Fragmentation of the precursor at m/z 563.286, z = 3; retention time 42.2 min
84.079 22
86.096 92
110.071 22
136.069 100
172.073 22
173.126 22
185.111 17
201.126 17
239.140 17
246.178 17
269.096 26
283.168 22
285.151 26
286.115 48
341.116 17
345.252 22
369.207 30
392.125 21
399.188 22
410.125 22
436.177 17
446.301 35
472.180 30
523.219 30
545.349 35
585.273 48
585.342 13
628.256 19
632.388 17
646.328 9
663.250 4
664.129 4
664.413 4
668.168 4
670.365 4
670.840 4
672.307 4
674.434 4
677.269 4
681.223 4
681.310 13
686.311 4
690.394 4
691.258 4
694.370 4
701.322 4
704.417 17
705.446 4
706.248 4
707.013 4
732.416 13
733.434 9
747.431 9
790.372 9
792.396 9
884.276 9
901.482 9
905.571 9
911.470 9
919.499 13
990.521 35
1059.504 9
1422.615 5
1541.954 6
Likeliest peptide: DANGNLLADGDSVTVVK
Confidence in the match: near certain, 99%
Chemical formula: C70H118N20O28; Calculated mass: 1686.8424 Da; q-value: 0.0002; Stretches of unproven order: D1-N3, G4-N5, D9-G10, V16-K17
Assignments: y2 = 246.178, y3 = 345.252, y3 2+ = 173.126, y4 = 446.301, y5 = 545.349, y6 = 632.388, y7 = 747.431, y9 = 919.499, y10 = 990.521, y14 2+ = 694.370, b5 = 472.180, b6 = 585.273, y9-H2O = 901.482, b4-NH3 = 341.116, b7-NH3 = 681.310, internal NGN = 286.115, imm(K-NH3) = 84.079, imm(L/I) = 86.096

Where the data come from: Protease used: trypsin.